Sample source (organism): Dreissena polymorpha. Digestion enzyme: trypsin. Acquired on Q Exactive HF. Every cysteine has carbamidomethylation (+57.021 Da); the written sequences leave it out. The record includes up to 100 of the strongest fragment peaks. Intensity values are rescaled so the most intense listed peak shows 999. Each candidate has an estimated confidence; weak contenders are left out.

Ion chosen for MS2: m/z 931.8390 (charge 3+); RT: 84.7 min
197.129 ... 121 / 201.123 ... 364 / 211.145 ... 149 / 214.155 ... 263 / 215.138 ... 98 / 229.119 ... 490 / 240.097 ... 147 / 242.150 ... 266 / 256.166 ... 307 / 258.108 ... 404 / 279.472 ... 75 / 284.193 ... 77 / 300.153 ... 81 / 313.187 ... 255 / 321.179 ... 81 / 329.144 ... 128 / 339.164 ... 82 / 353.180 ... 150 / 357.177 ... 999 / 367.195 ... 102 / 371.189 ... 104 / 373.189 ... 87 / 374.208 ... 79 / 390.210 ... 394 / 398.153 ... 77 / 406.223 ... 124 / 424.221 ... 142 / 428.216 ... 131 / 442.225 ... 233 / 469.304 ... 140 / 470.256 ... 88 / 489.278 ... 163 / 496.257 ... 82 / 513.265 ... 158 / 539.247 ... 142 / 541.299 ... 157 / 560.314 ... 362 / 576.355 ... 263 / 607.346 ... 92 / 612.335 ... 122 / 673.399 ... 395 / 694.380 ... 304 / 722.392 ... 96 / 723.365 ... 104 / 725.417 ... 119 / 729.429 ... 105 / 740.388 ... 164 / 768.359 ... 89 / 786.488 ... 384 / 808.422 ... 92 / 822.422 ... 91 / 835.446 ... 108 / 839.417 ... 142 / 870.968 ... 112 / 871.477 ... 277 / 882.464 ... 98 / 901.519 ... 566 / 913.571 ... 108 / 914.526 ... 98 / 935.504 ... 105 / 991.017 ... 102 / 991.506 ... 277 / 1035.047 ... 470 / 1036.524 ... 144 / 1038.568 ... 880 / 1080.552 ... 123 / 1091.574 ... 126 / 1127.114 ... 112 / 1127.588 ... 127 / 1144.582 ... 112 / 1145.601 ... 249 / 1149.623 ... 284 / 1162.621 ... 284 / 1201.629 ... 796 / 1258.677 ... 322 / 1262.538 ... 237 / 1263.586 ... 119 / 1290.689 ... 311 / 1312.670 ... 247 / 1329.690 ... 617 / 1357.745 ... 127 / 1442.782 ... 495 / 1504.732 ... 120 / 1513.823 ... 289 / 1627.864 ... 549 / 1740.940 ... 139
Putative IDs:
1. VEQIAAIAQELNALQYHDILAVNTR, confident, 99%
Formula: C123H201N35O39; Explained intensity: 66%; Bonds covered: 20 of 24; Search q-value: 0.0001; Taxon: Dreissena polymorpha
Peak labels: 357.18 (b3), 1038.57 (y9), 1201.63 (y10), 1329.69 (y11), 901.52 (y8), 1627.86 (y14), 1442.78 (y12), 229.12 (b2), 1035.05 (y18^2), 258.11 (EQ internal), 673.40 (y6), 390.21 (y3), 786.49 (y7), 201.12 (a2), 560.31 (y5), 256.17 (IAA internal), 1513.82 (y13), 1162.62 (y21^2), 1149.62 (b11-NH3), 242.15 (QI internal), 214.16 (QI-CO internal), 313.19 (QIA internal), 1312.67 (y11-NH3), 489.28 (y4), 541.30 (b5), 240.10 (EQ-H2O internal), 1036.52 (b10-NH3), 1740.94 (y15), 428.22 (ELNA internal), 329.14 (AQE internal), 1091.57 (y19^2), 612.34 (b6), 725.42 (b7), 1144.58 (b21-NH3^2), 870.97 (y15^2), 1127.11 (y20^2), 935.50 (y16^2), 991.02 (y17-NH3^2), 470.26 (b4), 373.19 (y3-NH3), 339.16 (b3-H2O)